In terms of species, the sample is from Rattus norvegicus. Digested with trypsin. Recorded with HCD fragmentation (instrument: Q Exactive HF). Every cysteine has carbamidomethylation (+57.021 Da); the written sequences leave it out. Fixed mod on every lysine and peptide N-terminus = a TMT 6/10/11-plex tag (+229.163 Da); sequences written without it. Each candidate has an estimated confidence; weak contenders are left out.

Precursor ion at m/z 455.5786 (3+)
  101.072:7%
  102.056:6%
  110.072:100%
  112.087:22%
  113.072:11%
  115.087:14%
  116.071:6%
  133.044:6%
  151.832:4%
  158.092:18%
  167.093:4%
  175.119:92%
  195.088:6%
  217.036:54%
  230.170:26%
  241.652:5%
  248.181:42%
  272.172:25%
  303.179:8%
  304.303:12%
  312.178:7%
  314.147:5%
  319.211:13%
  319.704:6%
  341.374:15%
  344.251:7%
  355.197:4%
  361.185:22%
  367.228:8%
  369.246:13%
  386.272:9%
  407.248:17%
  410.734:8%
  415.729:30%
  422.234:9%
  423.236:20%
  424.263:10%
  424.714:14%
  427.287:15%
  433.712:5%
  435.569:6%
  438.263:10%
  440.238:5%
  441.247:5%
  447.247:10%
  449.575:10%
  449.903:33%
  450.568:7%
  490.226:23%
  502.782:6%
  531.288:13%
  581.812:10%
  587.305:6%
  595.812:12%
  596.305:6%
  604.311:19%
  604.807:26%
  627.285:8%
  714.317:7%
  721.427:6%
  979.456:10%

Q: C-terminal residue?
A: R, that is, arginine.

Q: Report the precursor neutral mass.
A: Evaluating 3 × (m/z − 1.00728) gives 1363.714 Da.

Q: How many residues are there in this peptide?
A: The peptide is 10 residues long.

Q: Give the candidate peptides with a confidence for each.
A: RPPASHEGER [very strong]

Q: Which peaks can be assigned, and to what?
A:
102.056  imm(E)
110.072  imm(H)
112.087  imm(R-NH3)
158.092  y1-NH3
175.119  y1
230.170  tag ion
314.147  y5^2
361.185  y3
386.272  b1
449.575  p-H2O^3
449.903  p-NH3^3
490.226  y4
502.782  b7^2
531.288  b8^2
595.812  b9^2
627.285  y5
714.317  y6
721.427  b5-NH3
979.456  y9

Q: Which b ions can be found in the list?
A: b1, b7, b8 and b9.